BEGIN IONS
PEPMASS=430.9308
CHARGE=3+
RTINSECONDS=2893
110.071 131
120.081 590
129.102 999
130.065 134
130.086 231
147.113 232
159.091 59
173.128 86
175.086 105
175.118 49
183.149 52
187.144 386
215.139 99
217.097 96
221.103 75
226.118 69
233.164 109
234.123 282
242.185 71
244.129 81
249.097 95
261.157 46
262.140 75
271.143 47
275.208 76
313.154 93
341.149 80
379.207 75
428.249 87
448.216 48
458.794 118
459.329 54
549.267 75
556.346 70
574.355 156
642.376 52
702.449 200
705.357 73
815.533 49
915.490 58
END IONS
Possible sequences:
1. NFITIKDALKK - near certain
Mods: none
Calculated mass: 1289.7707 Da
Share of listed intensity explained: 57%
Bonds covered: 7 of 10
Protein: Cysteine--tRNA ligase, cytoplasmic (CARS1, P49589)
Position in protein: 413-423
Protein's organism: Homo sapiens
Measured neutral mass: 1289.771 Da
Peak labels:
F immonium	120.08
y1-H2O	129.10
y1-NH3	130.09
y1	147.11
a2	234.12
y2	275.21
int(IKDA)	428.25
y8^2+	458.79
y4	459.33
y5-H2O	556.35
y5	574.36
y6	702.45
y7	815.53

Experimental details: Organism of origin: Homo sapiens. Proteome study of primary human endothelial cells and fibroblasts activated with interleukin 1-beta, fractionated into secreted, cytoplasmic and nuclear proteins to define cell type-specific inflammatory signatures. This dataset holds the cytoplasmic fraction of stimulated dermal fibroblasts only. Sample conditions: material: primary fibroblasts; treatment: interleukin 1-beta; extract: cytoplasmic fraction; method: Q Exactive, data-dependent, label-free. The digesting enzyme was trypsin. For these spectra the fragmentation method was HCD.